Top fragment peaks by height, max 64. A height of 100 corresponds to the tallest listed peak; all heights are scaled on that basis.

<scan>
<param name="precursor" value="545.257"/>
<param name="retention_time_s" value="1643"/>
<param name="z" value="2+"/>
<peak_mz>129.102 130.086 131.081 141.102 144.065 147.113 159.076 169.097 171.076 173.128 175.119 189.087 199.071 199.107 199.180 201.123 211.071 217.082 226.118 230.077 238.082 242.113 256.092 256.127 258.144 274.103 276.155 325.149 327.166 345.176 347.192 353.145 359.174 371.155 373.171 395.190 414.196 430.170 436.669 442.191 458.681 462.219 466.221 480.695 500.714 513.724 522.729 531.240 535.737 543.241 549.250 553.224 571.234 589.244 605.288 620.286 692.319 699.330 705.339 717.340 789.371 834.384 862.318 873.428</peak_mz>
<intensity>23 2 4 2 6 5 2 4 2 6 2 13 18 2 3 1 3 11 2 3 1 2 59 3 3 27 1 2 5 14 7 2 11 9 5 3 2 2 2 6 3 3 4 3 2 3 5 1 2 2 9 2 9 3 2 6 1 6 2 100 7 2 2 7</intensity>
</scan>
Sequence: DTGVPASDAEK
How sure: 99%
Elemental formula: C44H72N12O20
Calculated monoisotopic mass: 1088.4986 Da
Bond coverage: 9 of 10
Protein's organism: Marchantia polymorpha
Observed mass: 1088.499 Da
What each peak is: 129.102 -> y1-18 | 130.086 -> y1-17 | 131.081 -> int(TG-28) | 141.102 -> int(PA-28) | 147.113 -> y1 | 159.076 -> int(TG) | 169.097 -> int(PA) | 189.087 -> a2 | 199.071 -> b2-18 | 217.082 -> b2 | 256.092 -> b3-18 | 256.127 -> int(PAS) | 258.144 -> y2-18 | 274.103 -> b3 | 276.155 -> y2 | 345.176 -> a4 | 347.192 -> y3 | 359.174 -> y7^2+ | 371.155 -> int(PASD) | 373.171 -> b4 | 442.191 -> int(PASDA) | 462.219 -> y4 | 531.240 -> y5-18 | 549.250 -> y5 | 571.234 -> int(PASDAE) | 620.286 -> y6 | 699.330 -> y7-18 | 717.340 -> y7 | 873.428 -> y9

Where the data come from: organism=Marchantia polymorpha. Proteolytic enzyme: trypsin. Note that the data were acquired on Orbitrap Exploris 480 with HCD fragmentation.